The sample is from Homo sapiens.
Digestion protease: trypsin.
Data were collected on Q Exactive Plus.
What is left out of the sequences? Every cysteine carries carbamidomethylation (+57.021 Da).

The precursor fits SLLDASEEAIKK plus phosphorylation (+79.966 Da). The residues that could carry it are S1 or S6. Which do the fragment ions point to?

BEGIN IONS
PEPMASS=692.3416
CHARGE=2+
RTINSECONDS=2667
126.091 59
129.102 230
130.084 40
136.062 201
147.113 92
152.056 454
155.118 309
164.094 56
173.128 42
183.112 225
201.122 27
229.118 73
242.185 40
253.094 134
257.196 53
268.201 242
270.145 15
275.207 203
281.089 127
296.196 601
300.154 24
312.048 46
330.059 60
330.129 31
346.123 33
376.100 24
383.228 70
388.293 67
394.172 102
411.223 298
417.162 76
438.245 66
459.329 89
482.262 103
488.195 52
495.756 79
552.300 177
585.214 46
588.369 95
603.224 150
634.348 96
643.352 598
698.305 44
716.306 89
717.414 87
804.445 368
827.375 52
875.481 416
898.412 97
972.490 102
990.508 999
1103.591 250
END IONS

The site is S1, that is, S[Phospho]LLDASEEAIKK. y7 at 804.445, y8 at 875.481 and y9 at 990.508: consistent with S1, not with S6.

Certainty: almost certain, 99%
Assigned peaks:
129.102,y1-H2O
130.084,y1-NH3
147.113,y1
183.112,b2-H3PO4
201.122,internal-LD-CO
229.118,internal-LD
242.185,internal-IK
253.094,a2
257.196,y2-H2O
275.207,y2
281.089,b2
296.196,b3-H3PO4
300.154,internal-LDA
330.129,internal-EEA
346.123,internal-SEE
388.293,y3
394.172,b3
411.223,b4-H3PO4
417.162,internal-ASEE
438.245,y8++
459.329,y4
482.262,b5-H3PO4
495.756,y9++
552.300,y10++
588.369,y5
643.352,prec-H3PO4++
717.414,y6
804.445,y7
827.375,b8-H3PO4
875.481,y8
898.412,b9-H3PO4
972.490,y9-H2O
990.508,y9
1103.591,y10